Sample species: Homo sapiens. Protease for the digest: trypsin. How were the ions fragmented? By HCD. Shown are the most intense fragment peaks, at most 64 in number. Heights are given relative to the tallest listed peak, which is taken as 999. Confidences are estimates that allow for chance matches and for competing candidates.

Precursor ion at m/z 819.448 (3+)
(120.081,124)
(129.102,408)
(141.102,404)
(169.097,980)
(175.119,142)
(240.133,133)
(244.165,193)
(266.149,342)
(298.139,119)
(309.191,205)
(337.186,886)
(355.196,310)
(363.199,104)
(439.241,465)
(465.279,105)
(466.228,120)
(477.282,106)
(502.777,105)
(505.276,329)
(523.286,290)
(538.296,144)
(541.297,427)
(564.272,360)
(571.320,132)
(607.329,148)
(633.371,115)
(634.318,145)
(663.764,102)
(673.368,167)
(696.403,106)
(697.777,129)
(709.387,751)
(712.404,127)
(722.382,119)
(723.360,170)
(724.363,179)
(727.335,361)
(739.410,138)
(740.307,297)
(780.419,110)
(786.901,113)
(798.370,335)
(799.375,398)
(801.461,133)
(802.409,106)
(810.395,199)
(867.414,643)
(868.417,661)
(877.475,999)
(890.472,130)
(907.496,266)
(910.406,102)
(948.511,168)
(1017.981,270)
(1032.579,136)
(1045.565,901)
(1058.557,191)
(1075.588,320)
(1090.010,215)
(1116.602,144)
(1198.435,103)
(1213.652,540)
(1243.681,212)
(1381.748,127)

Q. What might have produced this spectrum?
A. [+43.0058]-KEAAKPAPAPAPAPAPAPAPAPEAPK, probability 95%; KEAAK[+43.0058]PAPAPAPAPAPAPAPAPEAPK, probability 5%
The fragments leave the site open.

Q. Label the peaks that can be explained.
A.
877.48: y9
169.10: internal PA
1045.57: y11
337.19: internal PAPA
709.39: y7
1213.65: y13
439.24: y9++
541.30: y5
129.10: y1-H2O
141.10: internal PA-CO
266.15: internal PAP
505.28: internal PAPAPA
1075.59: b11
355.20: y7++
523.29: y11++
907.50: b9
1243.68: b13
244.17: y2
1058.56: b11-NH3
948.51: y10
607.33: y13++
538.30: b11++
1116.60: y12
739.41: b7
240.13: internal APA
571.32: b5
890.47: b9-NH3
1381.75: y15
466.23: internal PAPEA
722.38: b7-NH3
298.14: internal APE
780.42: y8
502.78: b10++

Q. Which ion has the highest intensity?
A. It is y9 at m/z 877.475: the last 9 residues (PAPAPEAPK), charge 1+.

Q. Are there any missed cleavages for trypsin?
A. The number of missed sites is 1: after K1.

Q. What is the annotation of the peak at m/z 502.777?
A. m/z 502.777 is due to b10++, that is, the first 10 residues (KEAAKPAPAP), charge 2+.